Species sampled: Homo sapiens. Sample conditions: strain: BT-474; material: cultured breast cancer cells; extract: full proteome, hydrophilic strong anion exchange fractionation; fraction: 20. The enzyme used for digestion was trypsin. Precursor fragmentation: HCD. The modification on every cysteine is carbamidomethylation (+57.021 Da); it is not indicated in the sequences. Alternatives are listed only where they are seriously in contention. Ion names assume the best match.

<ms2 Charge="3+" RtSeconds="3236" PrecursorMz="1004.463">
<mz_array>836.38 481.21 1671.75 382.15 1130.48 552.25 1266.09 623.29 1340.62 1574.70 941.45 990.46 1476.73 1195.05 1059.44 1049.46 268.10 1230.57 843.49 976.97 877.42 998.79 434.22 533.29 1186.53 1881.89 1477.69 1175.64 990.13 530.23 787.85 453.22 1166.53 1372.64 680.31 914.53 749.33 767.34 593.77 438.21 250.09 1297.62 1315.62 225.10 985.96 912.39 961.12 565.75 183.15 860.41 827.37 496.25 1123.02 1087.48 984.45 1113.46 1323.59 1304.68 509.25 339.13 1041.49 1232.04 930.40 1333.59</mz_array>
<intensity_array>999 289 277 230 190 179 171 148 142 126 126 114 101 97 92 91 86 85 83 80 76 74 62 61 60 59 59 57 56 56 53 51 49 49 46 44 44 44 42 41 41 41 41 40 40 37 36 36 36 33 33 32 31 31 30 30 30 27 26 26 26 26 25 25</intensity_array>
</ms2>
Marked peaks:
496.25,y4
877.42,y7
1049.46,y9
1186.53,y10
593.77,y10++
1333.59,y11
1574.70,y14
787.85,y14++
1671.75,y15
836.38,y15++
1881.89,y17
941.45,y17++
976.97,y18++
1041.49,y19++
1123.02,y20++
1166.53,y21++
1195.05,y22++
1230.57,y23++
1266.09,y24++
1315.62,y25++
1372.64,y26++
268.10,b2
382.15,b3
481.21,b4
552.25,b5
623.29,b6
680.31,b7
767.34,b8
930.40,b9
1059.44,b10
530.23,b10++
1130.48,b11
565.75,b11++
1340.62,b13
827.37,y15-H2O++
250.09,b2-H2O
749.33,b8-H2O
912.39,b9-H2O
1113.46,b11-NH3
1323.59,b13-NH3
453.22,a4
998.79,prec-NH3+++
Candidate: [+43.0058]-SHNVAAGSYEAPLPPGSFHGDFAYGTYR
Probability correct: 0.99
Modifications: carbamylation on the N-terminus
Theoretical neutral mass: 3010.3634 Da
Matched intensity: 81%
Bond coverage: 17 of 27
Protein match: Protein transport protein Sec16A (SEC16A, O15027)
Residues: 1382-1409
Neutral mass: 3010.367 Da
Order not shown by the fragments: S1-H2, P12-L13, P15-S17, G20-D21, F22-Y24, G25-R28